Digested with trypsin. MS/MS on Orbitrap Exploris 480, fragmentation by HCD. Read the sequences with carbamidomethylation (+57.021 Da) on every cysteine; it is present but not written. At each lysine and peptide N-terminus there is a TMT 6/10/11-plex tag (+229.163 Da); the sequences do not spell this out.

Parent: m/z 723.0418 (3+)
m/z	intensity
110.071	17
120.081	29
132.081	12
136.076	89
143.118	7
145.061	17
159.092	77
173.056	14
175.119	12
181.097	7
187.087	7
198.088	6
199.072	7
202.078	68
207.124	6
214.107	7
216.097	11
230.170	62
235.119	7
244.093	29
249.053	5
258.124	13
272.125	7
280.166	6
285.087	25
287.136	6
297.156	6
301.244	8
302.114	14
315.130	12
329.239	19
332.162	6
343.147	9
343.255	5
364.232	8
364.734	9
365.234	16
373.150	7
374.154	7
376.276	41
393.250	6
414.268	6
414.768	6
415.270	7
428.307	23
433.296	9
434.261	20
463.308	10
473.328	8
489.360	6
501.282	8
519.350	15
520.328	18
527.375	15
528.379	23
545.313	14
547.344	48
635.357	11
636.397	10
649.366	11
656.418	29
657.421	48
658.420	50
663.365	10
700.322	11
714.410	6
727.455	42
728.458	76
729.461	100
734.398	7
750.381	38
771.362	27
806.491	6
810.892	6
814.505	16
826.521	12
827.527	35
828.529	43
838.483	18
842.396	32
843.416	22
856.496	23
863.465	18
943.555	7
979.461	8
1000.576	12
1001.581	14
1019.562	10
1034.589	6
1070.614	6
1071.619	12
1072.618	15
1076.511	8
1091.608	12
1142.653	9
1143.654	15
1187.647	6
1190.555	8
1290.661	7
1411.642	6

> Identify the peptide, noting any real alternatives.
FGIPLGYGGPHAAFFACR [99%]

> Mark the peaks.
175.119 [y1]; 700.322 [y5]; 771.362 [y6]; 842.396 [y7]; 979.461 [y8]; 1076.511 [y9]; 1190.555 [y11]; 810.892 [y15 2+]; 434.261 [b2]; 547.344 [b3]; 814.505 [b6]; 1034.589 [b8]; 1091.608 [b9]; 663.365 [b11 2+]; 734.398 [b13 2+]; 519.350 [a3]; 110.071 [imm H]; 120.081 [imm F]; 136.076 [imm Y]; 230.170 [cleaved tag]

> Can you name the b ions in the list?
b2, b3, b6, b8, b9, b11 and b13.

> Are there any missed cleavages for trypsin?
None.

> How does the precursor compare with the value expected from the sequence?
The mass error is 0.0 ppm, as the calculated m/z is 723.0418.

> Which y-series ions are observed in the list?
y1, y5, y6, y7, y8, y9, y11 and y15.